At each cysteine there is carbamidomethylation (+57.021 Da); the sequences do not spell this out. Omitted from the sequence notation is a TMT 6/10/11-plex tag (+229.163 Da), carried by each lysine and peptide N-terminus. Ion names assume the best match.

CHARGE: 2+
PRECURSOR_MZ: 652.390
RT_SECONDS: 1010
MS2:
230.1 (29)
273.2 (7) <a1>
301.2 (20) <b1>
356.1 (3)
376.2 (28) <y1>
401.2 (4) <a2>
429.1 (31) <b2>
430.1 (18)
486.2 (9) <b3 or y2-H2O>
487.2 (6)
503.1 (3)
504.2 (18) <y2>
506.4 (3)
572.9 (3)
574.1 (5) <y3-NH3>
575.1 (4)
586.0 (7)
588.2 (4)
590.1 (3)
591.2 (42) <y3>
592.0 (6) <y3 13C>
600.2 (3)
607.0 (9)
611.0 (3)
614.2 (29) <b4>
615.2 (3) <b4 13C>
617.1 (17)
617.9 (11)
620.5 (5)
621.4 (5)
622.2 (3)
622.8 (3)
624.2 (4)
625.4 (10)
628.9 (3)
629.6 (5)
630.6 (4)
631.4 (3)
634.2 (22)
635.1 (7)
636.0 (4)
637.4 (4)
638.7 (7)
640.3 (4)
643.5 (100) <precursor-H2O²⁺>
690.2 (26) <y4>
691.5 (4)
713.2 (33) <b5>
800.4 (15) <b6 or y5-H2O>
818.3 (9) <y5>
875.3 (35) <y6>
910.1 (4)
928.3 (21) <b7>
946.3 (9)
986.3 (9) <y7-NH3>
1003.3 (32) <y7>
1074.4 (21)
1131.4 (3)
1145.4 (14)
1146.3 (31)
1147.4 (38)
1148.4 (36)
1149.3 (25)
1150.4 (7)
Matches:
  AQGQVSQK - 99%
Modifications: only the fixed ones
Elemental formula: C50[13C]8H100N14[15N]2O17
Monoisotopic mass: 1302.7661 Da
Intensity explained: 54%
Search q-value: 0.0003
Taxon: Mus musculus
Precursor neutral mass: 1302.765 Da
Residues whose order the peaks leave open: none

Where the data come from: Taxon: Mus musculus. The digest was prepared with trypsin. The method of fragmentation was CID. Fragments were measured at unit resolution, so match them within 0.5 m/z.